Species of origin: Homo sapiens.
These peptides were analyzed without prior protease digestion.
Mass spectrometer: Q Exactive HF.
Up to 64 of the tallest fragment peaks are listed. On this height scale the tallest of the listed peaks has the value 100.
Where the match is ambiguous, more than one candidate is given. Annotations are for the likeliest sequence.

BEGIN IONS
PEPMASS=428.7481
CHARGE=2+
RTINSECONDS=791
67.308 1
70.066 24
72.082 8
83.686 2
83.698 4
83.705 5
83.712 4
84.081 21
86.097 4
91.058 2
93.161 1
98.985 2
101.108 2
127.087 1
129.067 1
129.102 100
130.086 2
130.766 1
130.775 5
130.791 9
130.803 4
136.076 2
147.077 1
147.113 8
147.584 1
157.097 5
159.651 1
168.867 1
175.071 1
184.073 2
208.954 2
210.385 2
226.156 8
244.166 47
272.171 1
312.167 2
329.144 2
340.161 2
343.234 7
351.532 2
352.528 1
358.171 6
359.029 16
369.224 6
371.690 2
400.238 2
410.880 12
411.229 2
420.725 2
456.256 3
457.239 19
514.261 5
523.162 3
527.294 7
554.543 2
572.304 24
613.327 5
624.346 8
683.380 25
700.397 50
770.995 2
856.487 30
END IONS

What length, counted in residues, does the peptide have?
Its length is 9 residues.

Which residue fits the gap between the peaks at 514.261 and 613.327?
The difference is 99.066, which corresponds to valine (V), residue mass 99.068.

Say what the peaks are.
m/z 70.066: P immonium
m/z 72.082: V immonium
m/z 84.081: K-17 immonium
m/z 101.108: K immonium
m/z 129.102: a2
m/z 130.086: y1-17
m/z 147.113: y1
m/z 157.097: b2
m/z 226.156: y2-18
m/z 244.166: y2
m/z 343.234: y3
m/z 358.171: int. KGGD
m/z 400.238: y8^2
m/z 514.261: b6
m/z 572.304: y6
m/z 613.327: b7
m/z 700.397: y7
m/z 856.487: parent

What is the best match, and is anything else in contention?
GVKGGDVPK
Match probability: 0.99
Not ruled out: none close
Probably mixed in: SSGPASPPR, charge 2, m/z 428.22; its peaks: b2 175.071, y2 272.171, b4 329.144, y3 369.224, y4 456.256, y5 527.294, y6 624.346